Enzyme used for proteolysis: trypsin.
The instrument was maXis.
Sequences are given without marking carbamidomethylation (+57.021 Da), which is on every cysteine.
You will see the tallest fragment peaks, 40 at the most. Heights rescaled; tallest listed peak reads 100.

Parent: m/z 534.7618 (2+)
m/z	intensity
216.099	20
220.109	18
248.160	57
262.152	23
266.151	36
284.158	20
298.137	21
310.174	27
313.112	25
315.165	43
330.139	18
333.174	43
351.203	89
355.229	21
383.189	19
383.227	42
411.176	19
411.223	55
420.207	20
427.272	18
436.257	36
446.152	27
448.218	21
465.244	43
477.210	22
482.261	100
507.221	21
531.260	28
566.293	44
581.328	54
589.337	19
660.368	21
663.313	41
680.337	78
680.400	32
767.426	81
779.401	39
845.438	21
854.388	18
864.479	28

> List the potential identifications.
MGTVNTNFGK
Estimated confidence: 0.99

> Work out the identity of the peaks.
int(TVN) 315.165, int(NTN) 330.139, y3 351.203, y4-17 448.218, y4 465.244, int(NTNF) 477.210, y5 566.293, y6-17 663.313, y6 680.337, y7 779.401
Further peaks fit a co-eluting peptide: TTPSVVAYTK (2+), giving y2 248.160, y3 411.223, y4 482.261, y5 581.328, y6 680.400, y7 767.426, y8 864.479